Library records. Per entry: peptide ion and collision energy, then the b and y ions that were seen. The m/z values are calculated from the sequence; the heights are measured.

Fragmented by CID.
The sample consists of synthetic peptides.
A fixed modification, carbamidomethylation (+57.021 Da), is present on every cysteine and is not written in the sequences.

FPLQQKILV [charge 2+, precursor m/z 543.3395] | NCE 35
	[231.170,227] "y2"
	[245.128,82] "b2"
	[344.254,15] "y3"
	[358.213,59] "b3"
	[364.737,10] "y6++"
	[371.716,21] "b6++"
	[421.279,77] "y7++"
	[428.258,317] "b7++"
	[469.805,342] "y8++"
	[472.349,92] "y4"
	[484.800,1000] "b8++"
	[486.271,122] "b4"
	[600.408,100] "y5"
	[614.330,114] "b5"
	[728.466,118] "y6"
	[742.425,196] "b6"
	[841.551,161] "y7"
	[855.509,428] "b7"
	[938.603,19] "y8"
	[968.593,94] "b8"

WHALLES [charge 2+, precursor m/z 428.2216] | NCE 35
	[235.092,88] "y2"
	[311.179,18] "b5++"
	[324.146,20] "b2"
	[348.177,64] "y3"
	[375.700,457] "b6++"
	[395.183,24] "b3"
	[461.261,16] "y4"
	[508.267,97] "b4"
	[532.298,15] "y5"
	[621.351,311] "b5"
	[669.357,2] "y6"
	[750.393,1000] "b6"

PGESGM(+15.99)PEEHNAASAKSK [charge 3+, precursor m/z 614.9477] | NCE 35
	[217.142,14] "y4++"
	[234.145,89] "y2"
	[284.124,182] "b3"
	[296.177,5] "y6++"
	[362.240,21] "y3"
	[371.156,103] "b4"
	[388.717,21] "y8++"
	[428.178,13] "b5"
	[433.277,30] "y4"
	[457.246,144] "y9++"
	[520.309,243] "y5"
	[521.767,132] "y10++"
	[534.209,215] "b10++"
	[575.213,193] "b6"
	[586.289,22] "y11++"
	[591.346,788] "y6"
	[626.749,132] "b12++"
	[634.815,571] "y12++"
	[662.267,374] "b13++"
	[662.383,374] "y7"
	[672.266,11] "b7"
	[705.783,85] "b14++"
	[708.333,80] "y13++"
	[736.844,368] "y14++"
	[741.302,53] "b15++"
	[776.426,275] "y8"
	[780.360,729] "y15++"
	[801.308,146] "b8"
	[805.349,341] "b16++"
	[848.865,198] "b17++"
	[873.392,1000] "y17++"
	[913.485,71] "y9"
	[930.351,97] "b9"
	[1042.528,27] "y10"
	[1067.410,25] "b10"
	[1171.570,4] "y11"
	[1181.453,8] "b11"
	[1252.490,9] "b12"
	[1268.623,34] "y12"
	[1323.527,9] "b13"
	[1415.658,2] "y13"
	[1481.596,6] "b15"

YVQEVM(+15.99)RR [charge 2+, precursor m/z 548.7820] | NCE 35
	[175.119,696] "y1"
	[263.139,733] "b2"
	[289.166,336] "y4++"
	[331.220,321] "y2"
	[353.687,45] "y5++"
	[391.198,645] "b3"
	[417.716,559] "y6++"
	[467.250,618] "y7++"
	[478.255,166] "y3"
	[520.240,923] "b4"
	[577.324,984] "y4"
	[619.309,243] "b5"
	[706.366,169] "y5"
	[766.344,70] "b6"
	[834.425,122] "y6"
	[922.445,1000] "b7"

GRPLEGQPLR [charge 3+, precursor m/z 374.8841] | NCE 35
	[156.095,1] "b3++"
	[175.119,25] "y1"
	[193.132,163] "y3++"
	[212.637,13] "b4++"
	[214.130,41] "b2"
	[257.161,23] "y4++"
	[277.158,307] "b5++"
	[285.672,91] "y5++"
	[288.203,34] "y2"
	[305.669,75] "b6++"
	[311.183,1] "b3"
	[350.193,9] "y6++"
	[369.698,12] "b7++"
	[385.256,1000] "y3"
	[406.735,1] "y7++"
	[418.225,10] "b8++"
	[424.267,49] "b4"
	[455.261,53] "y8++"
	[513.314,31] "y4"
	[533.312,4] "y9++"
	[553.309,268] "b5"
	[570.336,68] "y5"
	[610.331,43] "b6"
	[699.378,2] "y6"
	[738.389,59] "b7"

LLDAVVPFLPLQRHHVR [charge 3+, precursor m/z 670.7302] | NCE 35
	[206.127,4] "y3++"
	[227.175,62] "b2"
	[274.187,14] "y2"
	[342.202,52] "b3"
	[352.707,4] "y5++"
	[411.246,18] "y3"
	[413.239,65] "b4"
	[473.278,7] "y7++"
	[512.308,123] "b5"
	[521.805,37] "y8++"
	[548.305,26] "y4"
	[578.346,35] "y9++"
	[611.376,250] "b6"
	[651.881,157] "y10++"
	[700.407,839] "y11++"
	[704.406,3] "y5"
	[708.429,12] "b7"
	[749.941,643] "y12++"
	[799.476,323] "y13++"
	[800.472,86] "b14++"
	[832.465,31] "y6"
	[834.994,81] "y14++"
	[855.497,64] "b8"
	[892.508,1000] "y15++"
	[945.549,2] "y7"
	[949.050,66] "y16++"
	[968.582,24] "b9"
	[1042.602,4] "y8"
	[1065.634,11] "b10"
	[1155.686,9] "y9"
	[1178.718,2] "b11"
	[1306.777,1] "b12"

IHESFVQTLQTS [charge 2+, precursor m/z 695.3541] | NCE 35
	[207.098,66] "y2"
	[251.150,69] "b2"
	[335.156,204] "y3"
	[357.184,1] "b6++"
	[380.193,68] "b3"
	[421.214,8] "b7++"
	[448.240,61] "y4"
	[467.225,32] "b4"
	[471.738,88] "b8++"
	[528.280,96] "b9++"
	[549.288,214] "y5"
	[592.309,273] "b10++"
	[614.293,167] "b5"
	[642.833,958] "b11++"
	[677.346,1000] "y6"
	[713.362,543] "b6"
	[776.415,98] "y7"
	[841.420,711] "b7"
	[923.483,22] "y8"
	[942.468,392] "b8"
	[1010.515,16] "y9"
	[1055.552,957] "b9"
	[1139.558,24] "y10"
	[1183.611,664] "b10"
	[1284.658,3] "b11"

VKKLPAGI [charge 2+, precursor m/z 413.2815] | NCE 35
	[132.102,16] "y1"
	[189.123,64] "y2"
	[228.171,157] "b2"
	[235.178,3] "b4++"
	[260.160,19] "y3"
	[283.705,4] "b5++"
	[299.700,1] "y6++"
	[319.223,38] "b6++"
	[347.734,77] "b7++"
	[356.266,242] "b3"
	[357.213,367] "y4"
	[363.747,403] "y7++"
	[469.350,269] "b4"
	[470.297,224] "y5"
	[566.402,19] "b5"
	[598.392,1000] "y6"
	[637.440,88] "b6"
	[694.461,48] "b7"
	[726.487,137] "y7"

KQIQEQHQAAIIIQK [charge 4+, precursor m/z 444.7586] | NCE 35
	[129.084,39] "b2++"
	[138.089,1] "y2++"
	[147.113,20] "y1"
	[194.631,25] "y3++"
	[249.655,24] "b4++"
	[251.173,217] "y4++"
	[257.161,24] "b2"
	[275.171,34] "y2"
	[298.159,27] "b7+++"
	[307.715,95] "y5++"
	[314.177,17] "b5++"
	[341.210,43] "y9+++"
	[343.234,27] "y6++"
	[364.525,135] "b9+++"
	[370.245,30] "b3"
	[378.206,26] "b6++"
	[378.753,34] "y7++"
	[383.896,30] "y10+++"
	[388.204,572] "b10+++"
	[388.255,572] "y3"
	[425.898,101] "b11+++"
	[463.593,133] "b12+++"
	[469.597,20] "y12+++"
	[498.303,30] "b4"
	[501.288,415] "b13+++"
	[501.340,415] "y4"
	[507.291,48] "y13+++"
	[510.765,55] "b8++"
	[511.311,14] "y9++"
	[543.974,44] "b14+++"
	[546.283,318] "b9++"
	[549.977,52] "y14+++"
	[575.341,33] "y10++"
	[581.802,981] "b10++"
	[614.424,149] "y5"
	[627.346,54] "b5"
	[638.344,1000] "b11++"
	[685.461,15] "y6"
	[694.886,134] "b12++"
	[755.405,5] "b6"
	[756.498,5] "y7"
	[760.433,14] "y13++"
	[815.457,2] "b14++"
	[824.462,1] "y14++"
	[884.556,2] "y8"

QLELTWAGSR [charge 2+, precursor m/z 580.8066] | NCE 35
	[175.119,59] "y1"
	[242.150,118] "b2"
	[262.151,88] "y2"
	[319.172,578] "y3"
	[339.172,11] "y6++"
	[371.193,113] "b3"
	[390.210,871] "y4"
	[395.714,53] "y7++"
	[460.235,62] "y8++"
	[484.277,112] "b4"
	[576.289,863] "y5"
	[585.324,18] "b5"
	[677.337,1000] "y6"
	[771.404,56] "b6"
	[790.421,372] "y7"
	[842.441,94] "b7"
	[899.462,49] "b8"
	[919.463,457] "y8"
	[986.494,35] "b9"
	[1032.547,46] "y9"

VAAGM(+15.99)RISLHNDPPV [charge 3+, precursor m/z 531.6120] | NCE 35
	[171.113,30] "b2"
	[215.139,70] "y2"
	[242.150,7] "b3"
	[299.171,11] "b4"
	[312.192,186] "y3"
	[358.200,10] "b7++"
	[396.206,49] "y7++"
	[401.716,6] "b8++"
	[427.219,11] "y4"
	[446.207,7] "b5"
	[458.258,21] "b9++"
	[496.264,29] "y9++"
	[541.262,2] "y5"
	[574.315,7] "y10++"
	[583.809,13] "b11++"
	[602.308,2] "b6"
	[641.322,456] "b12++"
	[647.832,11] "y11++"
	[676.343,80] "y12++"
	[678.321,5] "y6"
	[689.848,1000] "b13++"
	[711.862,620] "y13++"
	[715.392,9] "b7"
	[747.380,134] "y14++"
	[791.405,4] "y7"
	[802.424,2] "b8"
	[878.437,10] "y8"
	[915.508,3] "b9"
	[1052.567,1] "b10"
	[1281.637,1] "b12"

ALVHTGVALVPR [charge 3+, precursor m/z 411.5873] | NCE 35
	[136.589,4] "y2++"
	[175.119,15] "y1"
	[185.128,274] "b2"
	[186.124,56] "y3++"
	[211.132,1] "b4++"
	[242.666,264] "y4++"
	[272.172,777] "y2"
	[278.184,679] "y5++"
	[284.197,30] "b3"
	[290.166,13] "b6++"
	[327.719,21] "y6++"
	[339.700,318] "b7++"
	[356.229,2] "y7++"
	[371.240,1000] "y3"
	[375.219,674] "b8++"
	[421.256,18] "b4"
	[431.761,529] "b9++"
	[475.283,19] "y9++"
	[481.295,502] "b10++"
	[484.324,684] "y4"
	[522.303,7] "b5"
	[524.817,598] "y10++"
	[555.361,365] "y5"
	[579.325,65] "b6"
	[581.359,38] "y11++"
	[654.430,5] "y6"
	[678.393,527] "b7"
	[711.451,4] "y7"
	[749.430,276] "b8"
	[812.499,2] "y8"
	[862.515,94] "b9"
	[961.583,5] "b10"

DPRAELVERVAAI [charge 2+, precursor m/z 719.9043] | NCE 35
	[274.176,1] "y3"
	[369.188,1] "b3"
	[373.245,1] "y4"
	[440.225,1] "b4"
	[500.295,1] "y9++"
	[529.346,3] "y5"
	[533.786,1] "b9++"
	[535.814,1] "y10++"
	[569.268,1] "b5"
	[583.320,1] "b10++"
	[613.864,3] "y11++"
	[618.838,2] "b11++"
	[658.388,1] "y6"
	[662.391,1000] "y12++"
	[682.352,1] "b6"
	[757.457,1] "y7"
	[781.420,1] "b7"
	[870.541,3] "y8"
	[910.463,1] "b8"
	[999.583,1] "y9"
	[1066.564,1] "b9"
	[1070.620,2] "y10"
	[1165.632,1] "b10"
	[1307.707,1] "b12"

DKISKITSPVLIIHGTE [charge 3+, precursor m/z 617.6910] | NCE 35
	[179.110,1] "b3++"
	[222.098,1] "y4++"
	[244.129,89] "b2"
	[249.108,24] "y2"
	[306.130,31] "y3"
	[335.182,19] "y6++"
	[343.216,12] "b6++"
	[357.213,128] "b3"
	[391.724,58] "y7++"
	[393.740,30] "b7++"
	[437.256,37] "b8++"
	[441.258,51] "y8++"
	[443.188,148] "y4"
	[444.245,96] "b4"
	[485.782,94] "b9++"
	[489.785,528] "y9++"
	[533.301,96] "y10++"
	[535.316,354] "b10++"
	[556.273,321] "y5"
	[572.340,62] "b5"
	[583.824,44] "y11++"
	[591.858,285] "b11++"
	[640.366,26] "y12++"
	[648.400,110] "b12++"
	[669.357,457] "y6"
	[685.424,78] "b6"
	[704.942,103] "b13++"
	[747.930,441] "y14++"
	[773.472,231] "b14++"
	[782.441,677] "y7"
	[786.472,109] "b7"
	[801.983,51] "b15++"
	[804.472,1000] "y15++"
	[852.506,317] "b16++"
	[868.519,6] "y16++"
	[873.504,307] "b8"
	[881.509,132] "y8"
	[970.557,4] "b9"
	[978.562,202] "y9"
	[1065.594,65] "y10"
	[1069.625,71] "b10"
	[1166.642,65] "y11"
	[1182.709,24] "b11"
	[1279.726,21] "y12"
	[1295.793,8] "b12"
	[1407.821,1] "y13"
	[1408.877,8] "b13"